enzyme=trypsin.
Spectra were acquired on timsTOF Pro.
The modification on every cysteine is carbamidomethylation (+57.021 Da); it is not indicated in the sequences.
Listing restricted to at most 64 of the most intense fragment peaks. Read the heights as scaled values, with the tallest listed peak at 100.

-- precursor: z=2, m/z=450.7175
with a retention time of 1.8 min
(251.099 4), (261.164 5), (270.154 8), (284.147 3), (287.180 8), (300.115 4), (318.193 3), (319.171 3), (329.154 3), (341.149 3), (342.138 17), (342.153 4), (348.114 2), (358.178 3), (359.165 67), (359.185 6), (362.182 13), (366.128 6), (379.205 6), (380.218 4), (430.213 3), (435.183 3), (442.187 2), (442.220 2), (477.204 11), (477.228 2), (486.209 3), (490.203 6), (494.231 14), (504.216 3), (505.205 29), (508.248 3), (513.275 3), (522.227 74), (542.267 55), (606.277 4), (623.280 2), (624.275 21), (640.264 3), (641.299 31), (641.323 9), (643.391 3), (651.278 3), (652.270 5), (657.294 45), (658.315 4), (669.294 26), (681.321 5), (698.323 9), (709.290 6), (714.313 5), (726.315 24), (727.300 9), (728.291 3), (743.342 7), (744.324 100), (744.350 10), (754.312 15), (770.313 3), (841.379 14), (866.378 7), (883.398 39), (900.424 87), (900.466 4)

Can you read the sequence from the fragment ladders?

Precursor at m/z 450.7175 and 2+, hence neutral mass 899.420 Da.

y series from the C-terminal end, starting value H2O + H+ (19.018):
y(n) 379.205: +360.187 = a gap, not read here
y(n) 542.267: +163.062 = Y
y(n) 657.294: +115.027 = D
y(n) 744.324: +87.030 = S
The last y ion falls 156.10 short of MH+, which corresponds to R

In the b series, reading runs from the N-terminus and begins at a proton (1.007):
b(n) 359.165: +358.158 = a gap, not read here
b(n) 522.227: +163.062 = Y
b(n) 669.294: +147.067 = F
b(n) 726.315: +57.021 = G
Mass difference, last b ion to MH+ minus H2O: 156.10 = R

We match the spectrum to RSDYFGR, calculated mass 899.425 Da.

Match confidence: almost certain
Ions assigned: 744.324 = y6, 900.424 = p, 522.227 = b4, 359.165 = b3, 542.267 = y4, 657.294 = y5, 641.299 = a5, 505.205 = b4-NH3, 669.294 = b5, 726.315 = b6, 342.138 = b3-NH3, 494.231 = a4, 362.182 = y3-NH3, 727.300 = y6-NH3, 698.323 = a6, 379.205 = y3, 366.128 = SDY internal, 709.290 = b6-NH3, 652.270 = b5-NH3, 329.154 = y5 2+, 651.278 = b5-H2O, 504.216 = b4-H2O, 640.264 = y5-NH3, 348.114 = SDY-H2O internal